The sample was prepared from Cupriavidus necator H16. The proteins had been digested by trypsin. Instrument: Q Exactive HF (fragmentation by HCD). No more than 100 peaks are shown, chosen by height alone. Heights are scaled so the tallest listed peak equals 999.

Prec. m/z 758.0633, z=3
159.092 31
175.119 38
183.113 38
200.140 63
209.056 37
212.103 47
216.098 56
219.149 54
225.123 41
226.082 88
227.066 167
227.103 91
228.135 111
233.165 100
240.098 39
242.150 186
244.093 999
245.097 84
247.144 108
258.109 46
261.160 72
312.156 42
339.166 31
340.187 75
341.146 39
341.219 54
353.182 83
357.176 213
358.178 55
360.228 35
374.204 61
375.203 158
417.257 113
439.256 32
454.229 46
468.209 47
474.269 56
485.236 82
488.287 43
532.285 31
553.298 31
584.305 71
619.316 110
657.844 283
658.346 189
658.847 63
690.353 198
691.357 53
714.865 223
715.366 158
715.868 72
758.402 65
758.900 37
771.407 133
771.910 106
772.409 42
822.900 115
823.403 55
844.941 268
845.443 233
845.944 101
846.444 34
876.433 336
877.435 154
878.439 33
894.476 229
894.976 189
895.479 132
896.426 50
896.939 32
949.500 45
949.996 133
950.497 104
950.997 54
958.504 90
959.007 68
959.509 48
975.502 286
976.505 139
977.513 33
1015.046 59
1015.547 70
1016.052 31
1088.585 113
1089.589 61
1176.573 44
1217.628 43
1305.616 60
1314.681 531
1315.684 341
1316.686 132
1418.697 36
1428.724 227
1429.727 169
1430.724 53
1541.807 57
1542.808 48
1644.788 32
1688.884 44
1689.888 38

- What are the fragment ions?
  159.092 [imm(W)]; 200.140 [int(QV-CO)]; 212.103 [int(NP)]; 216.098 [a2]; 219.149 [int(VF-CO)]; 226.082 [b2-H2O]; 227.066 [b2-NH3]; 227.103 [int(PE)]; 228.135 [int(QV)]; 233.165 [int(FI-CO)]; 242.150 [int(QL)]; 244.093 [b2]; 245.097 [b2 M+1]; 247.144 [int(VF)]; 261.160 [int(FI)]; 339.166 [b3-H2O]; 340.187 [int(PEI)]; 341.146 [int(NPE)]; 341.219 [int(LQV)]; 357.176 [b3]; 358.178 [b3 M+1]; 360.228 [int(VFI)]; 375.203 [int(QVF)]; 417.257 [y3]; 439.256 [int(PEIV)]; 454.229 [int(INPE)]; 468.209 [b4-NH3]; 474.269 [int(VFIN)]; 485.236 [b4]; 488.287 [int(LQVF)]; 532.285 [y4]; 584.305 [b5]; 619.316 [y5]; 657.844 [y11++]; 658.346 [y11++ M+1]; 658.847 [y11++ M+2]; 690.353 [y6]; 691.357 [y6 M+1]; 714.865 [y12++]; 715.366 [y12++ M+1]; 715.868 [y12++ M+2]; 771.407 [y13++]; 771.910 [y13++ M+1]; 772.409 [y13++ M+2]; 844.941 [y14++]; 845.443 [y14++ M+1]; 845.944 [y14++ M+2]; 846.444 [y14++ M+3]; 876.433 [y7]; 877.435 [y7 M+1]; 878.439 [y7 M+2]; 894.476 [y15++]; 894.976 [y15++ M+1]; 895.479 [y15++ M+2]; 949.500 [y16-H2O++]; 949.996 [y16-NH3++]; 950.497 [y16-NH3++ M+1]; 950.997 [y16-NH3++ M+2]; 958.504 [b8]; 959.509 [b8 M+1]; 975.502 [y8]; 976.505 [y8 M+1]; 977.513 [y8 M+2]; 1015.046 [y17++]; 1015.547 [y17++ M+1]; 1016.052 [y17++ M+2]; 1088.585 [y9]; 1089.589 [y9 M+1]; 1217.628 [y10]; 1314.681 [y11]; 1315.684 [y11 M+1]; 1316.686 [y11 M+2]; 1428.724 [y12]; 1429.727 [y12 M+1]; 1430.724 [y12 M+2]; 1541.807 [y13]; 1542.808 [y13 M+1]; 1688.884 [y14]; 1689.888 [y14 M+1]

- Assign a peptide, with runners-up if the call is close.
  DQLQVFINPEIVWASDNRK
Posterior probability: 99%

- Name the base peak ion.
  m/z 244.093, ion b2, the first 2 residues (DQ), charge 1+.